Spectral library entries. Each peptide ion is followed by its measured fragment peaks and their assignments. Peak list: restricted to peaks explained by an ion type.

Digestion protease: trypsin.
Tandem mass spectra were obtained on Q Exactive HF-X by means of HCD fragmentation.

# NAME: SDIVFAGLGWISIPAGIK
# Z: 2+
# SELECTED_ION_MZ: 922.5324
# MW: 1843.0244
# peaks
120.082=68 imm(F)
316.155=428 b3
339.204=75 int IPAG
415.224=168 b4
485.315=999 y5
598.404=70 y6
685.431=247 y7
690.351=93 b7
798.516=139 y8
860.452=59 b9
984.599=155 y9
1041.616=329 y10
1211.723=233 y12
1282.757=165 y13
1429.822=141 y14
Estimated confidence: very strong

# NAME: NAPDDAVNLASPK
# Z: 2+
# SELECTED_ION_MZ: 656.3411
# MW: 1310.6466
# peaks
129.104=162 y1-H2O
143.120=196 int AV-CO
147.115=72 y1
158.095=543 a2
171.115=42 int AV
185.095=84 int SP
186.090=217 b2
213.090=160 int PD
244.169=190 y2
328.118=157 int PDD
331.202=171 y3
399.157=127 int APDD
402.241=54 y4
554.792=89 y11-H2O++
563.798=999 y11++
599.320=52 y12++
629.371=200 y6
728.439=146 y7
799.479=106 y8
914.507=205 y9
1029.536=249 y10
1126.588=445 y11
Estimated confidence: very strong

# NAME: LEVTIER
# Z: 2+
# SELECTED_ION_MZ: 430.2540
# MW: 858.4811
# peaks
102.057=90 imm(E)
175.121=216 y1
215.142=677 a2
243.137=596 b2
287.140=49 y2-NH3
304.167=63 y2
417.253=109 y3
518.299=468 y4
617.369=999 y5
728.404=76 y6-H2O
746.418=433 y6
Estimated confidence: very strong